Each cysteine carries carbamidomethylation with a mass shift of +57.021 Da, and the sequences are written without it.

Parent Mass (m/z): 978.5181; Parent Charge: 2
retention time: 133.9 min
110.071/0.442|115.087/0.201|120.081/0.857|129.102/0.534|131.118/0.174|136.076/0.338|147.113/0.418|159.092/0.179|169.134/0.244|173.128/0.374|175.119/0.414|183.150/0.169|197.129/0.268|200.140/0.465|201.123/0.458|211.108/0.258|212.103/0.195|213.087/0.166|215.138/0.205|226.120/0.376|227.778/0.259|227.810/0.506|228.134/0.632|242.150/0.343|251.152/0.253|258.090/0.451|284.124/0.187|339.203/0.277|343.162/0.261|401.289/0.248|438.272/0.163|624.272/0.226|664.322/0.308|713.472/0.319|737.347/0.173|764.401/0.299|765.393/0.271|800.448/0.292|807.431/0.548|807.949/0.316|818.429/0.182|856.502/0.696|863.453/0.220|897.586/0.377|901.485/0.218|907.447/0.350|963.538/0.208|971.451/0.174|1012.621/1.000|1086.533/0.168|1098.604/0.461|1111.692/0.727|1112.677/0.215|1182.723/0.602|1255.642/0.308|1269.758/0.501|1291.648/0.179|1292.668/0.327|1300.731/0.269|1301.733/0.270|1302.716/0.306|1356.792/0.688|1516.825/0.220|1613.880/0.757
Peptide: NLDPCSSAVDALQALLLR (99%)
Mods: only the fixed ones
Chemical formula: C83H142N24O28S
Monoisotopic mass: 1955.0146 Da
Precursor mass error: +3.6 ppm
Intensity explained: 36%
Backbone bonds with an ion: 12 of 17
Protein match: Maestro heat-like repeat-containing protein family member 1 (Mroh1, E0CZ22)
Organism: Mus musculus
Observed mass: 1955.022 Da
Order not shown by the fragments: N1-L2, A11-L12, Q13-L15
Explained peaks:
110.071/0.442 <unknown>|115.087/0.201 <unknown>|120.081/0.857 <unknown>|129.102/0.534 <unknown>|131.118/0.174 <unknown>|136.076/0.338 <unknown>|147.113/0.418 <unknown>|159.092/0.179 <unknown>|169.134/0.244 <unknown>|173.128/0.374 <unknown>|175.119/0.414 <y1>|183.150/0.169 <unknown>|197.129/0.268 <unknown>|200.140/0.465 <a2>|201.123/0.458 <unknown>|211.108/0.258 <b2-NH3>|212.103/0.195 <unknown>|213.087/0.166 <unknown>|215.138/0.205 <unknown>|226.120/0.376 <unknown>|227.778/0.259 <unknown>|227.810/0.506 <unknown>|228.134/0.632 <b2>|242.150/0.343 <unknown>|251.152/0.253 <unknown>|258.090/0.451 <unknown>|284.124/0.187 <unknown>|339.203/0.277 <unknown>|343.162/0.261 <b3>|401.289/0.248 <y3>|438.272/0.163 <unknown>|624.272/0.226 <unknown>|664.322/0.308 <unknown>|713.472/0.319 <y6>|737.347/0.173 <unknown>|764.401/0.299 <unknown>|765.393/0.271 <unknown>|800.448/0.292 <unknown>|807.431/0.548 <y15 2+>|807.949/0.316 <unknown>|818.429/0.182 <unknown>|856.502/0.696 <unknown>|863.453/0.220 <unknown>|897.586/0.377 <y8>|901.485/0.218 <unknown>|907.447/0.350 <unknown>|963.538/0.208 <unknown>|971.451/0.174 <unknown>|1012.621/1.000 <y9>|1086.533/0.168 <unknown>|1098.604/0.461 <unknown>|1111.692/0.727 <y10>|1112.677/0.215 <unknown>|1182.723/0.602 <y11>|1255.642/0.308 <unknown>|1269.758/0.501 <y12>|1291.648/0.179 <unknown>|1292.668/0.327 <unknown>|1300.731/0.269 <unknown>|1301.733/0.270 <unknown>|1302.716/0.306 <unknown>|1356.792/0.688 <y13>|1516.825/0.220 <y14>|1613.880/0.757 <y15>

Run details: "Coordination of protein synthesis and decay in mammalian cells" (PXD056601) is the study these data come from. The origin of the sample is Mus musculus. Cleaved with trypsin. How were the spectra acquired? On Orbitrap Exploris 480, using HCD.